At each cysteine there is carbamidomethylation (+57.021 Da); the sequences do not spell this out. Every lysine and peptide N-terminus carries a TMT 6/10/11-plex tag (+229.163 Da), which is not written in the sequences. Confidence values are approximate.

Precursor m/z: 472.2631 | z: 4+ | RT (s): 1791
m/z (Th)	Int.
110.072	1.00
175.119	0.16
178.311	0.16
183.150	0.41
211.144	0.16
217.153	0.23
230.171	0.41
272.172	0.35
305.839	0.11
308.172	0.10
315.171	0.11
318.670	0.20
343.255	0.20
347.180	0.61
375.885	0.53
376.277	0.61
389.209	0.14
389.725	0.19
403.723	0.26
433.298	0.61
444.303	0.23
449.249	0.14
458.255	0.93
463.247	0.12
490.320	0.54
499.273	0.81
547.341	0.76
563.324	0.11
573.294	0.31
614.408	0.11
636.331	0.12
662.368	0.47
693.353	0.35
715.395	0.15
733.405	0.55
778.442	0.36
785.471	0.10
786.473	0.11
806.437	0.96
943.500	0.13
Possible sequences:
- GPDHGIHPLAN(+0.98)GGGK (confident)
Elemental formula: C77[13C]8H134N22[15N]2O24 | Monoisotopic mass: 1885.0212 Da | Explained intensity: 71% | Cleavages seen: 11 of 14 | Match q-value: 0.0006 | Protein match: Oil body-associated protein 1A (OBAP1A, Q9ZVY7) | Protein positions: 205-219 | Taxon: Arabidopsis thaliana
Fragment ions: 110.07 imm(H); 183.15 internal-PL-CO; 211.14 internal-PL; 217.15 y2^2; 230.17 intact tag; 308.17 internal-HGI; 315.17 b7^3; 318.67 b4^2; 347.18 b5^2; 376.28 y1; 403.72 b6^2; 433.30 y2; 463.25 b7-H2O^2; 490.32 y3; 499.27 b3; 547.34 y4; 636.33 b4; 662.37 y5; 693.35 b5; 733.41 y6; 778.44 a6; 806.44 b6; 943.50 b7

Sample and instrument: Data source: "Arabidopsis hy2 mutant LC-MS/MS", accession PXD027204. The sample material stems from Arabidopsis thaliana. Proteolysis: trypsin. Run on Orbitrap Fusion Lumos, fragmented with HCD.